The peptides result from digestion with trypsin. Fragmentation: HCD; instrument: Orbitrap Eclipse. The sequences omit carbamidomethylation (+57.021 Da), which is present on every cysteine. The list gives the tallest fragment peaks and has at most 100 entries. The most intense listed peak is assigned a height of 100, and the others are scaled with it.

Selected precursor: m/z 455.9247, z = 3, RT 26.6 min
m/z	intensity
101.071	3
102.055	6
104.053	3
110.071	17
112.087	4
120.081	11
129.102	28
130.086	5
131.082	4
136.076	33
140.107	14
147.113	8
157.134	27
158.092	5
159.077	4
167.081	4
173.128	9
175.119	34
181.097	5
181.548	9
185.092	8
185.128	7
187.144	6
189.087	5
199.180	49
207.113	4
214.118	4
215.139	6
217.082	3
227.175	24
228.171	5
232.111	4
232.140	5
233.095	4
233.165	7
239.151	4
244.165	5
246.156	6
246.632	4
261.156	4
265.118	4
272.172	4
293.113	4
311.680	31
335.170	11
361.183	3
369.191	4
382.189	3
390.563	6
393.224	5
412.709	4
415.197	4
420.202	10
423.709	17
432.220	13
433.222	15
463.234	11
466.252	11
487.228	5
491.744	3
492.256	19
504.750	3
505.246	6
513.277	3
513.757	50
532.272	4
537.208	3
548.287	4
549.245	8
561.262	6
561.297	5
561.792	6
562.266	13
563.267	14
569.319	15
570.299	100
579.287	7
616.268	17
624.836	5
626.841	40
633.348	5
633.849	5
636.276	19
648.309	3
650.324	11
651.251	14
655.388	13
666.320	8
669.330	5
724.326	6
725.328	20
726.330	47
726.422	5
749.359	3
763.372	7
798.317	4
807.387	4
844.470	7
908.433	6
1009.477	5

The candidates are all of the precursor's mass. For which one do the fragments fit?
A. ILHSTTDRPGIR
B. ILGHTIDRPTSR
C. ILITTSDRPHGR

The answer is C. Totals of matched b and y ions: 4 for A, 5 for B and 11 for C.

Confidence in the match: 0.99
Peak annotations: {"110.071": "H immonium", "112.087": "R-17 immonium", "158.092": "y1-17", "175.119": "y1", "199.180": "a2", "227.175": "b2", "232.140": "y2", "311.680": "y5(2+)", "369.191": "y6(2+)", "412.709": "y7(2+)", "463.234": "y8(2+)", "466.252": "y4", "504.750": "y9-18(2+)", "505.246": "y9-17(2+)", "513.757": "y9(2+)", "561.297": "y10-18(2+)", "561.792": "y10-17(2+)", "570.299": "y10(2+)", "626.841": "y11(2+)", "807.387": "y7-17", "908.433": "y8-17", "1009.477": "y9-17"}
Likely interfering peptide: ALYEAGER (2+), giving b2 185.128, y3 361.183, y4 432.220, y5 561.262, y6 724.326